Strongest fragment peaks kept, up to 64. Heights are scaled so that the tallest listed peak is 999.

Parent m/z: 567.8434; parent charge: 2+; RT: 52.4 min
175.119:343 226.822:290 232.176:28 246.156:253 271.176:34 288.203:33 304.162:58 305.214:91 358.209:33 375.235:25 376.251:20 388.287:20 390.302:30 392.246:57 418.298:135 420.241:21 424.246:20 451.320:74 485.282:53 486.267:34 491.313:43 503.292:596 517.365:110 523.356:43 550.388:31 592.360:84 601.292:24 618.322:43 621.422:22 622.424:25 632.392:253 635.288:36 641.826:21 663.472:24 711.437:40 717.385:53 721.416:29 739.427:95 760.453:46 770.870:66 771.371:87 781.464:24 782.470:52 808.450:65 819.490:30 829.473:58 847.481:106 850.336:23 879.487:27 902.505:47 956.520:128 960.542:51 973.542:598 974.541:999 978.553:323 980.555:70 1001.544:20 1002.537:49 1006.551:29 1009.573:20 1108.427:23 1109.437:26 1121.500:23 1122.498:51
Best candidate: [TMTpro]-LVDQSLR (99%)
Calculated mass: 1133.6729 Da; Share of listed intensity explained: 34%; Backbone bonds with an ion: 6 of 6; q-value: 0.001; Observed mass: 1133.672 Da; Stretches of unproven order: none
What each peak is:
ion	m/z
y1	175.119
y2-NH3	271.176
y2	288.203
intact tag	305.214
y3-NH3	358.209
y3	375.235
a1	390.302
b1	418.298
y4-H2O	485.282
y4-NH3	486.267
y4	503.292
b2	517.365
y5-NH3	601.292
y5	618.322
b3	632.392
y6	717.385
b4	760.453
a5	819.490
b5-H2O	829.473
b5	847.481

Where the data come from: Digestion enzyme: trypsin. What were the spectra measured on? Orbitrap Fusion Lumos.